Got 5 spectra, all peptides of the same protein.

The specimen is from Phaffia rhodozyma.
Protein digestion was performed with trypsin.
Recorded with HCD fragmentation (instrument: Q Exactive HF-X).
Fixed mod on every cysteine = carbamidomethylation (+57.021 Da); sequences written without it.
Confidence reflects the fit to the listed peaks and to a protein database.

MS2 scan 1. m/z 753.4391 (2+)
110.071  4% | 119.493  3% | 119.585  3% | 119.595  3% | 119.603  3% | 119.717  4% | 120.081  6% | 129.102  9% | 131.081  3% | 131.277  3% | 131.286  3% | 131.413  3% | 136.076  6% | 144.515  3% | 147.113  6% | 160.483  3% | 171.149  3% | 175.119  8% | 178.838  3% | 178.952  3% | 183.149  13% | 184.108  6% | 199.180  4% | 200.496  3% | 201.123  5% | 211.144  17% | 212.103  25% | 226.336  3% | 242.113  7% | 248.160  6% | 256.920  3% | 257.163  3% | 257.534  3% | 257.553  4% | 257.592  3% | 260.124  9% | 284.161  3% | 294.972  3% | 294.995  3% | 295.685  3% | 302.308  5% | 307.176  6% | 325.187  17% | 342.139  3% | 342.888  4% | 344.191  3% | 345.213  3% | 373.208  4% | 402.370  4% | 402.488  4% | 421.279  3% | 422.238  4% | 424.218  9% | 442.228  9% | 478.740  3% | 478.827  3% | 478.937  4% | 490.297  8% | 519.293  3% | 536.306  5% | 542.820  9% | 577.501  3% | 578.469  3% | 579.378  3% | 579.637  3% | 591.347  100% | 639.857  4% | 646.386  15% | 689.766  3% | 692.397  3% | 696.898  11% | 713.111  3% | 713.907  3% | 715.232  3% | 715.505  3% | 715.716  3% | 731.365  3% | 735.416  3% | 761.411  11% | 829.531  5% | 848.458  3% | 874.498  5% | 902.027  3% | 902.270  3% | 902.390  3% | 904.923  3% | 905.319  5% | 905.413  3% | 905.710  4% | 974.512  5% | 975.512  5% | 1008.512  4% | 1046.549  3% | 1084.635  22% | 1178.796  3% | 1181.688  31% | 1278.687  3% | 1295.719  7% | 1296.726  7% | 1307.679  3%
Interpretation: LPNPPLLDGVK(+114.04)TK
Confidence in the match: 0.99
Annotation: y10++ (591.347); y10+ (1181.688); internal PN (212.103); y9+ (1084.635); b3+ (325.187); b2+ (211.144); y5+ (646.386); a2+ (183.149); y6+ (761.411); y12++ (696.898); y9++ (542.820); y1-H2O+ (129.102); y3+ (490.297); y11+ isotope (1296.726); y11+ (1295.719); b3-H2O+ (307.176); y2+ (248.160); internal PN-CO (184.108); y1+ (147.113); y7+ (874.498); internal PPLLD (536.306); b4+ (422.238); y11-NH3++ (639.857); b5+ (519.293); internal PPLL (421.279); internal K(+114.04)T (344.191)

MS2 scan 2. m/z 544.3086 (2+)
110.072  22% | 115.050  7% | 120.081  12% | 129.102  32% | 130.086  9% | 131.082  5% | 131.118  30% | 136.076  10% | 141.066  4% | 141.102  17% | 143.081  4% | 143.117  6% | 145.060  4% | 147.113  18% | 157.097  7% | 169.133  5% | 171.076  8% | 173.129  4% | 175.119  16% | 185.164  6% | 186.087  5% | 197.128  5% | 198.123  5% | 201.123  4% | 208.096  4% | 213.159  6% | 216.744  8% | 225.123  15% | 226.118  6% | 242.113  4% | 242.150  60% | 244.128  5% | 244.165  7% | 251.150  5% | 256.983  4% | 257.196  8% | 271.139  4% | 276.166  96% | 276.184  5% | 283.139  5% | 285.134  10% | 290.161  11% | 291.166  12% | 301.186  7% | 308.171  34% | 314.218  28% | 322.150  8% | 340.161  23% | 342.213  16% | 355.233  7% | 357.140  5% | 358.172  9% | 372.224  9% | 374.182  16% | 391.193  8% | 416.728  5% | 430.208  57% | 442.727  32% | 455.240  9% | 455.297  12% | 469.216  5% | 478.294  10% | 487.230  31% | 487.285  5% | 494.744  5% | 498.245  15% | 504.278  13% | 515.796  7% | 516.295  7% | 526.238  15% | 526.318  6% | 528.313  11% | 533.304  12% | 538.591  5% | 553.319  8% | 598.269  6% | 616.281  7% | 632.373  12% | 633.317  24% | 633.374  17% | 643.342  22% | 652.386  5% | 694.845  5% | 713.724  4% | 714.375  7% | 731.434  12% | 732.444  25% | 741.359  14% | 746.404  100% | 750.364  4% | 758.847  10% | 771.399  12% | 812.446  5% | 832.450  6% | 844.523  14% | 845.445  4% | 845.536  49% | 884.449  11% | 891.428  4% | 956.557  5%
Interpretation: K(+114.04)VLELDTR
Confidence in the match: 0.99
Annotation: y6+ (746.404); y2+ (276.166); a2+ (314.218); y5+ (633.317); b2+ (342.213); y1+ (175.119); y4+ (504.278); b3+ (455.297); y3+ (391.193); y4-NH3++ (244.128); b6+ (812.446)

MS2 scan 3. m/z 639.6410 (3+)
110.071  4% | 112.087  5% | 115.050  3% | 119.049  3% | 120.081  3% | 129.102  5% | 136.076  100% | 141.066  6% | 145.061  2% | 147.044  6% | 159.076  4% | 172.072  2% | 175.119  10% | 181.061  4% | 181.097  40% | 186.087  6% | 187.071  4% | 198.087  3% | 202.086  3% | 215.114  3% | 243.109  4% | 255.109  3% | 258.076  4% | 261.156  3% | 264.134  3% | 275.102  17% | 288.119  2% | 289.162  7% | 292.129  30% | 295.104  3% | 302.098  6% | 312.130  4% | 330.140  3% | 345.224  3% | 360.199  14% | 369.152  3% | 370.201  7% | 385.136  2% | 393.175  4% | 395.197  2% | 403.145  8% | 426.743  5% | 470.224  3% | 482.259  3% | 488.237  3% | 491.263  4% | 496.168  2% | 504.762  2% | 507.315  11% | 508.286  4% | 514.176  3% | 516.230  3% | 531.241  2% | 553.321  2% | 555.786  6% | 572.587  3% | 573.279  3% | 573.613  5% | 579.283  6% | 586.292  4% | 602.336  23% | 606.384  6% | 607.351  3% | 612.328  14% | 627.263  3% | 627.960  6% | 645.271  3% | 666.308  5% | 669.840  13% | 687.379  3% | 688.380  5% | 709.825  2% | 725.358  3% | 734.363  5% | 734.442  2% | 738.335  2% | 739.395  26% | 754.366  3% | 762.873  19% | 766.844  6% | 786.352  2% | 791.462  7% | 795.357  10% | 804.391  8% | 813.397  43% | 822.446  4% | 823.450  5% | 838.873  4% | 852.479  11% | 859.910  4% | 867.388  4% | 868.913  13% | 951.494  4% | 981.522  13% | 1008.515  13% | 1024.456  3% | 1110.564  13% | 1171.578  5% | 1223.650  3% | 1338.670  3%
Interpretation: YQTGEDLEELHK(+114.04)ANR
Confidence in the match: 0.99
Annotation: imm(Y) (136.076); y13++ (813.397); b2+ (292.129); y5+ (739.395); y4+ (602.336); y12++ (762.873); b2-NH3+ (275.102); y9++ (612.328); y3+ (360.199); y8+ (1110.564); y7+ (981.522); y14-NH3++ (868.913); y10++ (669.840); y6+ (852.479); y1+ (175.119); y13-H2O++ (804.391); internal TGED (403.145); y5++ (370.201); y2+ (289.162); internal AN (186.087); internal TG-H2O (141.066); y8++ (555.786); internal GED (302.098); y6++ (426.743); y11++ (734.363); imm(R-NH3) (112.087); y7++ (491.263); internal TG (159.076); imm(H) (110.071); b3+ (393.175); internal GE (187.071); y9+ (1223.650); y7-H2O++ (482.259); y10+ (1338.670); y11-H2O++ (725.358); y12-NH3++ (754.366); a2+ (264.134); internal TGE (288.119)

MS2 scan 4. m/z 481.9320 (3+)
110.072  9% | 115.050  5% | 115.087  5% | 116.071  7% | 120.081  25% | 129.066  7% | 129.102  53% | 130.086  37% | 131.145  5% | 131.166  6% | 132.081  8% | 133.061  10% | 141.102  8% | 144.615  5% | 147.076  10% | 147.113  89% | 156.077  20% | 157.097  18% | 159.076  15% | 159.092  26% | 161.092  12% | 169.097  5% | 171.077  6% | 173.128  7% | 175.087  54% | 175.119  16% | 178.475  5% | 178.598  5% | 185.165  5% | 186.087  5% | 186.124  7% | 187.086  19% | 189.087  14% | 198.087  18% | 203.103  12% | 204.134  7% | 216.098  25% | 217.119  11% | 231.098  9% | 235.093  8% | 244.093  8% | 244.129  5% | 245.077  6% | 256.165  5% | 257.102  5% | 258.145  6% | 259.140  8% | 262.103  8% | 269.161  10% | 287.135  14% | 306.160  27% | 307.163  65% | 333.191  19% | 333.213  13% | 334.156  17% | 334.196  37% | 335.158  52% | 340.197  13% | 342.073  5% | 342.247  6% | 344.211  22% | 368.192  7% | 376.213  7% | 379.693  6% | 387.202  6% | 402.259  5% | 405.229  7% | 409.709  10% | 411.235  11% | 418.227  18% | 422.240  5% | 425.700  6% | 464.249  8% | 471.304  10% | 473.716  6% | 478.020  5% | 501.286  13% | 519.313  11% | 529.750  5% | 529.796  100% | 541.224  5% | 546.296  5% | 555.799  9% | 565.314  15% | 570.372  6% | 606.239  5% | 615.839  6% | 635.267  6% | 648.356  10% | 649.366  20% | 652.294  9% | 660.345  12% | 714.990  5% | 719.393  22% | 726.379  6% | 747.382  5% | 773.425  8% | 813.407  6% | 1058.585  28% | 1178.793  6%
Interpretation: VGSAAPK(+114.04)AESVSVK
Confidence in the match: 0.99
Annotation: y9++ (529.796); y1+ (147.113); a2+ (129.102); y1-NH3+ (130.086); y9+ (1058.585); internal GSA (216.098); y7+ (719.393); internal GSA-H2O (198.087); b2+ (157.097); y10++ (565.314); internal GSAA (287.135); y3+ (333.213); y5+ (519.313); internal APK(+114.04) (411.235); y6+ (648.356); b5-H2O+ (368.192); internal PK(+114.04)AESV (726.379); b3+ (244.129)

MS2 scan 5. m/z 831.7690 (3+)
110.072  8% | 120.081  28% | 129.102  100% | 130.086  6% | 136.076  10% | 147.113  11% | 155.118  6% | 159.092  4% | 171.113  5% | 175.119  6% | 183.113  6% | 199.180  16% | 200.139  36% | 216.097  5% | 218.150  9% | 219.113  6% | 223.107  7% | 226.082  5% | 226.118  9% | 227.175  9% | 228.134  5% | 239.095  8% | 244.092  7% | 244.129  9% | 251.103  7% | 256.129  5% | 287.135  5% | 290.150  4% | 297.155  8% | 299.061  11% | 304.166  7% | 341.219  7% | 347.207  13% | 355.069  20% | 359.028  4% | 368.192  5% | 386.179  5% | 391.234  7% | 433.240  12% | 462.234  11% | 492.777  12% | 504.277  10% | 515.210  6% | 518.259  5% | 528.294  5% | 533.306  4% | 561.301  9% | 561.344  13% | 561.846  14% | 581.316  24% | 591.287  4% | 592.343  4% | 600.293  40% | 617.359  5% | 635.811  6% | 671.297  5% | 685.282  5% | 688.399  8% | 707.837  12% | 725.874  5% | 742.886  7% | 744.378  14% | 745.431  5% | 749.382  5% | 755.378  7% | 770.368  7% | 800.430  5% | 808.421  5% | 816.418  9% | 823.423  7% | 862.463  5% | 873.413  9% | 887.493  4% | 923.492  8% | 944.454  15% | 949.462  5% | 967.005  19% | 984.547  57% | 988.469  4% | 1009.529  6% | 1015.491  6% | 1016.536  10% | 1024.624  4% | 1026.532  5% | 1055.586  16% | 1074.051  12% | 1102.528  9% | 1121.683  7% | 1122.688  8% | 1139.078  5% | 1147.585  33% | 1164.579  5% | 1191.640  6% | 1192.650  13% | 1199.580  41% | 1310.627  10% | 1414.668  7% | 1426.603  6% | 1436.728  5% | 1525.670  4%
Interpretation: AKFDVSTLFGEDKAPAQALASQAK
Confidence in the match: 0.99
Annotation: y1-H2O+ (129.102); y10+ (984.547); b2+ (200.139); y22++ (1147.585); imm(F) (120.081); y19++ (967.005); y11+ (1055.586); b3+ (347.207); y10++ (492.777); y4+ (433.240); y21++ (1074.051); b4+ (462.234); y1+ (147.113); y5+ (504.277); y20++ (1016.536); b12+ (1310.627); y16++ (816.418); y5-NH3++ (244.129); y2+ (218.150); b5+ (561.301); y7+ (688.399); y18++ (923.492); internal PAQ (297.155); b4-NH3++ (223.107); y15++ (742.886); b14++ (755.378); b9+ (1009.529); y1-NH3+ (130.086); b2-NH3+ (183.113); internal APAQ (368.192); b8+ (862.463); y22-NH3++ (1139.078); y6+ (617.359); y11++ (528.294); internal ASQ (287.135); b7+ (749.382); y9+ (887.493); y12++ (592.343); a5+ (533.306)

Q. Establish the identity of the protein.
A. Elongation factor 3 (A0A0F7SH72).

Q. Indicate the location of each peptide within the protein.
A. AKFDVSTLFGEDKAPAQALASQAK (2-25), VGSAAPKAESVSVK (349-362), LPNPPLLDGVKTK (655-667), YQTGEDLEELHKANR (766-780), KVLELDTR (848-855).

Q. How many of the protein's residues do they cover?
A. Together they cover 74 out of 1040 residues (7%).